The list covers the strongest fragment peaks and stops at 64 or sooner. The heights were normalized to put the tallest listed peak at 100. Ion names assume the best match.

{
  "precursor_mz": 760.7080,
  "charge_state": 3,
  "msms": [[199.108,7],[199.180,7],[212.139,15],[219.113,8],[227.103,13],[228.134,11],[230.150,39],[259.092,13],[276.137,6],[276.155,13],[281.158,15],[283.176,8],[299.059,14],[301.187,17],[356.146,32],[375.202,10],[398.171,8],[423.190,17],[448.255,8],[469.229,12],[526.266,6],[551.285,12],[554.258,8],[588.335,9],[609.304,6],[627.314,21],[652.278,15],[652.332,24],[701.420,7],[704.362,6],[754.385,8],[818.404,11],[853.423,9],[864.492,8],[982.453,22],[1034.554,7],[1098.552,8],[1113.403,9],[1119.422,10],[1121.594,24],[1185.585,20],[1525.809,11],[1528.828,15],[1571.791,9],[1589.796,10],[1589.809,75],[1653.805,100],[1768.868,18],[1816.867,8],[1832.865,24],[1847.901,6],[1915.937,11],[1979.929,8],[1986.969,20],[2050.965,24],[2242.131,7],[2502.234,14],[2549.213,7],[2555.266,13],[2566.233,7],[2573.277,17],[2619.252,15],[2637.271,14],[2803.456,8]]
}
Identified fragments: y2 at 276.155 | y3 at 423.190 | y4 at 551.285 | y5 at 652.332 | y7 at 864.492 | y15 at 1832.865 | y16 at 1979.929 | y17 at 2050.965 | b2 at 230.150 | b3 at 301.187 | b4 at 448.255 | y5-CH4SO at 588.335 | y6-CH4SO at 701.420 | y15-CH4SO at 1768.868 | y16-CH4SO at 1915.937 | b2-H2O at 212.139 | b3-H2O at 283.176 | b17-H2O at 1986.969 | int(PEE) at 356.146 | int(PEEI) at 469.229
Proposed sequence: TKAFYPEEISSM(diox)VLTKM(ox)KE (85%); else something unlisted (15%)
PTMs: dioxidation on M12 and oxidation on M17
Molecular formula: C100H162N22O34S2
Bonds covered: 8 of 18
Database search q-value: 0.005
From protein: Heat shock 70 kDa protein 1A (HSPA1A, P0DMV8)
Organism: Homo sapiens
Measured neutral mass: 2279.102 Da

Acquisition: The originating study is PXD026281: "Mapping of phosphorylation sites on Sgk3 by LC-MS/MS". This sample is of Homo sapiens origin. Recorded for this sample: strain: HEK 293T cells (expression host); material: purified recombinant Sgk3 protein; extract: GluC digest. Digested with Glu-C. Note that the instrument was Q Exactive. Fragments with a clear isotope pattern were recalculated as singly charged ions.